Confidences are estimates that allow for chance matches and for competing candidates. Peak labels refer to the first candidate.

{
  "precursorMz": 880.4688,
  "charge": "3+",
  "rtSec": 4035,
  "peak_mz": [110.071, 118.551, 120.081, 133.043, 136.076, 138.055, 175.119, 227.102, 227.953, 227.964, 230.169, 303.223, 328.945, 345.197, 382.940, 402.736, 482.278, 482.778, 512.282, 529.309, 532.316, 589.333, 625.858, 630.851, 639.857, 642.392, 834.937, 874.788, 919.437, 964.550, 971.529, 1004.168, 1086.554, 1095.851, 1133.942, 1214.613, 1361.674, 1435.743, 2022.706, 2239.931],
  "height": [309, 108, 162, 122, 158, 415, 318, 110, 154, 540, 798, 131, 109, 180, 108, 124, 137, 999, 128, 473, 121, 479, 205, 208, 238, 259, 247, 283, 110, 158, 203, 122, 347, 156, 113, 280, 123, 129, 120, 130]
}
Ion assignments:
120.081: immonium F
175.119: y1
230.169: tag ion
345.197: b1
482.778: b4++
512.282: y5-NH3
529.309: y5
532.316: b5++
589.333: b6++
630.851: b7-H2O++
639.857: b7++
642.392: y6
834.937: b10++
874.788: p-NH3+++
964.550: b4
971.529: y9
1086.554: y10
1214.613: y11
1361.674: y12
Top candidate: [+229.1629]-DK[+229.1629]FDVNTFQDNSQLPIGSR (0.99)
PTMs: a TMT 6/10/11-plex tag on the N-terminus and a TMT 6/10/11-plex tag on K2; Chemical formula: C110[13C]8H185N29[15N]2O37; Theoretical neutral mass: 2638.3757 Da; Share of listed intensity explained: 62%; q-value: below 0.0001; Residues whose order the peaks leave open: K2-D4, N11-Q13, P15-S18

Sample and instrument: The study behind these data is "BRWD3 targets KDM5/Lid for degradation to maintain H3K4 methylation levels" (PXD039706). organism=Drosophila melanogaster. Recorded for this sample: material: embryos; time: 18-24 h after egg laying; extract: anti-HA immunoprecipitation; mixed conditions: BRWD3-HA IP and Oregon-R control IP, 3 replicates each. The digesting enzyme was trypsin. For these measurements the instrument was Orbitrap Fusion and fragmentation was done by HCD.